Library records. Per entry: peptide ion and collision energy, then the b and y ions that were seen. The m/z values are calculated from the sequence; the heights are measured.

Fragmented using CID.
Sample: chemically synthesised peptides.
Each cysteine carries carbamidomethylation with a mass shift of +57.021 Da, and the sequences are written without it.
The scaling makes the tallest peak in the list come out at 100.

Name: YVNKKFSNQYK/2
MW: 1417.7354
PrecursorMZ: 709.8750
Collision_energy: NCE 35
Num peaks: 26
263.139 13 b(2)
310.176 8 y(2)
377.182 13 b(3)
390.724 1 b(6)²⁺
393.693 1 y(6)²⁺
438.235 3 y(3)
491.261 1 b(8)²⁺
505.277 11 b(4)
521.788 7 y(8)²⁺
552.278 8 y(4)
555.291 4 b(9)²⁺
578.809 49 y(9)²⁺
628.343 22 y(10)²⁺
633.372 21 b(5)
636.822 24 b(10)²⁺
639.310 31 y(5)
780.440 14 b(6)
786.378 100 y(6)
867.472 6 b(7)
914.473 98 y(7)
981.515 6 b(8)
1042.568 21 y(8)
1109.574 14 b(9)
1156.611 23 y(9)
1255.679 3 y(10)
1272.637 6 b(10)

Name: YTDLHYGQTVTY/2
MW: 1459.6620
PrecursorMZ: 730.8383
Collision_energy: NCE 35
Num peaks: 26
265.118 5 b(2)
283.129 49 y(2)
380.145 2 b(3)
382.197 4 y(3)
483.245 6 y(4)
489.719 1 b(8)²⁺
493.229 1 b(4)
540.243 3 b(9)²⁺
541.269 1 y(9)²⁺
589.777 17 b(10)²⁺
611.304 1 y(5)
630.288 7 b(5)
640.301 48 b(11)²⁺
649.307 2 y(11)²⁺
668.325 2 y(6)
793.352 6 b(6)
831.388 3 y(7)
850.373 3 b(7)
968.447 3 y(8)
978.432 17 b(8)
1079.479 14 b(9)
1081.531 3 y(9)
1178.548 100 b(10)
1196.558 5 y(10)
1279.595 5 b(11)
1297.606 1 y(11)

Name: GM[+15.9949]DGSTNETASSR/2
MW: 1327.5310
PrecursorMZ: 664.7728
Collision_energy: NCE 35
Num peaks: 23
205.064 13 b(2)
262.151 18 y(2)
320.091 18 b(3)
349.183 46 y(3)
377.113 10 b(4)
420.220 52 y(4)
464.145 13 b(5)
505.231 6 y(10)²⁺
521.268 54 y(5)
562.744 6 y(11)²⁺
565.192 6 b(6)
650.310 39 y(6)
679.235 5 b(7)
764.353 44 y(7)
808.278 13 b(8)
865.401 100 y(8)
909.325 7 b(9)
952.433 36 y(9)
980.363 14 b(10)
1009.454 55 y(10)
1067.395 2 b(11)
1124.481 80 y(11)
1154.427 13 b(12)